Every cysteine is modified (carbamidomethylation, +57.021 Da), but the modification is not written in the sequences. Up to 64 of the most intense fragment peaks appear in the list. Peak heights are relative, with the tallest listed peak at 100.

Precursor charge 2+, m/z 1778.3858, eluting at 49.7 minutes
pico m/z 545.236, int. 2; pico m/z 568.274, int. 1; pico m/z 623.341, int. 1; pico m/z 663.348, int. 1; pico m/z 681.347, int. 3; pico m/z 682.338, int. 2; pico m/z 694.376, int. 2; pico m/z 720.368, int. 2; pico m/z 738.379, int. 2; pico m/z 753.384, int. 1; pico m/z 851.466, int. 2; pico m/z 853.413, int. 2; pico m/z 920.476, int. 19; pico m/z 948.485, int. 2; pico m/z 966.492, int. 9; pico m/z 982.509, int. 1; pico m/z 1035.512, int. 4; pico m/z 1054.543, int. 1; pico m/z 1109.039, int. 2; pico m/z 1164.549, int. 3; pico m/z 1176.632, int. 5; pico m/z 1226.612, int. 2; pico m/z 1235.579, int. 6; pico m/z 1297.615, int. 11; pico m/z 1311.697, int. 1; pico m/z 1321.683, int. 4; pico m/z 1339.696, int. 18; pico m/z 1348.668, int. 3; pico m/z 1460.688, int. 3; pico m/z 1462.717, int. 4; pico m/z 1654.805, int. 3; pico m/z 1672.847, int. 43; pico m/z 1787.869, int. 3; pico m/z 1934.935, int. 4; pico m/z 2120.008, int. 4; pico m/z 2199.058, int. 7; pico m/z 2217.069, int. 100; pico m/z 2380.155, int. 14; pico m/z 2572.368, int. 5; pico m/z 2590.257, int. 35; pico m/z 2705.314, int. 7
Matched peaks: 623.341 = y5 | 694.376 = y6 | 920.476 = y8 | 1035.512 = y9 | 1164.549 = y10 | 1235.579 = y11 | 1348.668 = y12 | 1462.717 = y13 | 1672.847 = y15 | 1787.869 = y16 | 1934.935 = y17 | 2120.008 = y20 | 2217.069 = y21 | 1109.039 = y21++ | 2380.155 = y22 | 2590.257 = y24 | 2705.314 = y25 | 681.347 = b8 | 738.379 = b9 | 851.466 = b10 | 966.492 = b11 | 1176.632 = b13 | 1339.696 = b14 | 2199.058 = y21-H2O | 663.348 = b8-H2O | 720.368 = b9-H2O | 948.485 = b11-H2O | 1321.683 = b14-H2O | 1311.697 = a14 | 545.236 = int. PGGAFD
ID: IGGGPLGEGLDPLYPGGAFDPLNLAEDPEAFSELK, secure
PTMs: none
Monoisotopic mass: 3554.7457 Da
Bonds covered: 18 of 34
Observed mass: 3554.757 Da

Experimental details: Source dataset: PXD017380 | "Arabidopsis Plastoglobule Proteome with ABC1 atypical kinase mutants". Sampled organism(s): Arabidopsis thaliana. Conditions of this sample: strain: Col-0; time: 2.5 weeks growth; medium: soil, 16 hour photoperiod. Digestion was done with trypsin. Spectra from Q Exactive.